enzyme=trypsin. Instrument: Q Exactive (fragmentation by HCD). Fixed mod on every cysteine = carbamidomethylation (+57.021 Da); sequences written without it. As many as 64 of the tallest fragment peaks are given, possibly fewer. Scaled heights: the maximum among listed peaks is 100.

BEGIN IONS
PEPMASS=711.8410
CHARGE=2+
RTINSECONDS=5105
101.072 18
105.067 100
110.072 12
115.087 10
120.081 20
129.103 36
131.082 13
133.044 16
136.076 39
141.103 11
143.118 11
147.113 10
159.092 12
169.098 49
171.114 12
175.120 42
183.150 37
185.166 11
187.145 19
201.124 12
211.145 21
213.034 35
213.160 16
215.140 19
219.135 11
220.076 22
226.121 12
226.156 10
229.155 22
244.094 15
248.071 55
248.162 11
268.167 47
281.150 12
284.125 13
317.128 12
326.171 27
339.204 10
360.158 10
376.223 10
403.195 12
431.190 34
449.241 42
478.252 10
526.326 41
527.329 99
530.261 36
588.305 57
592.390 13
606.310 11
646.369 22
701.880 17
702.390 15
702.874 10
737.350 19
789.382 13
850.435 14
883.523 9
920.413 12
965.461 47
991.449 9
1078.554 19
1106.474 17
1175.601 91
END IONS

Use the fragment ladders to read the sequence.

The precursor at m/z 711.8410, charge 2+, has a neutral mass of 1421.667 Da.

y series, read from the C-terminus, starting from water plus a proton (19.018):
y1 147.113: +128.095 = K
y2 248.162: +101.049 = T
y4 478.252: +230.090 = a gap that could be E + T, or M + V
y5 606.310: +128.058 = Q
y6 737.350: +131.040 = M
y7 850.435: +113.085 = L/I
y8 965.461: +115.026 = D
y9 1078.554: +113.093 = L/I
y10 1175.601: +97.047 = P
Between the last y ion and the whole peptide (MH+): 247.07 = a gap that could be C(+57.02) + S

From these steps alone: [gap 247.07]PLDLMQ[gap 230.090]TK. Leu and Ile weigh the same, so both are written L.

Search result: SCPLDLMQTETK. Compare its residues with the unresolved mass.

SC[+57.0215] accounts for the 247.07 gap (calc. 247.063).
TE accounts for the 230.090 gap (calc. 230.090).
Calculated mass 1421.653 Da; observed 1421.667 Da.

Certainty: 0.99
Annotated peaks:
101.072,immonium Q
129.103,y1-18
133.044,immonium C(cam)
147.113,y1
220.076,a2
248.071,b2
248.162,y2
317.128,a3
326.171,internal PLD
360.158,internal DLM
478.252,y4
588.305,y10(2+)
606.310,y5
737.350,y6
850.435,y7
965.461,y8
1078.554,y9
1175.601,y10